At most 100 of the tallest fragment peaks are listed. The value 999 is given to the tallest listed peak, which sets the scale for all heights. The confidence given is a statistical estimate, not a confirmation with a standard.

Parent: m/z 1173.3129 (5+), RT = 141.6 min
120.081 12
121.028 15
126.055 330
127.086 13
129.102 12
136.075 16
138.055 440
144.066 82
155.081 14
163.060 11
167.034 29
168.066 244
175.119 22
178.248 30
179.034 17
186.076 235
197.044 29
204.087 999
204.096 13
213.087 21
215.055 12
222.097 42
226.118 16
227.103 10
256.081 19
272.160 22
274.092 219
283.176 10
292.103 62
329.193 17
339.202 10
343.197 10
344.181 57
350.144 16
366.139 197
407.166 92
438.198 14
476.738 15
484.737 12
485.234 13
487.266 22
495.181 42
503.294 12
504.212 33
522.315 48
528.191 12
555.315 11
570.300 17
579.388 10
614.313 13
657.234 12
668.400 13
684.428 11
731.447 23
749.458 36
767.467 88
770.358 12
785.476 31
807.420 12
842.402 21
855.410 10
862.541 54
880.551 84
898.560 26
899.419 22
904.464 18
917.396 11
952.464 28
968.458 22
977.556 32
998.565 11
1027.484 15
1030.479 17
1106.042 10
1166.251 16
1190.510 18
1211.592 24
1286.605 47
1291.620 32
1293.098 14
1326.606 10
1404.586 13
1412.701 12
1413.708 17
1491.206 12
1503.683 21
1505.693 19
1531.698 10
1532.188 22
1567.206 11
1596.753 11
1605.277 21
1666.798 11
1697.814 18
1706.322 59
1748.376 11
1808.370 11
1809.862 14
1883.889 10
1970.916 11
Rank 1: not identified
Measured neutral mass: 5861.528 Da

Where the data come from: The sample was taken from Homo sapiens. Sample details: material: intervertebral disc; extract: 4M guanidine hydrochloride extract, tryptic peptides; fraction: high pH reversed-phase fraction 2. Digestion was done with trypsin. Tandem mass spectra were obtained on Orbitrap Fusion Lumos by means of HCD fragmentation.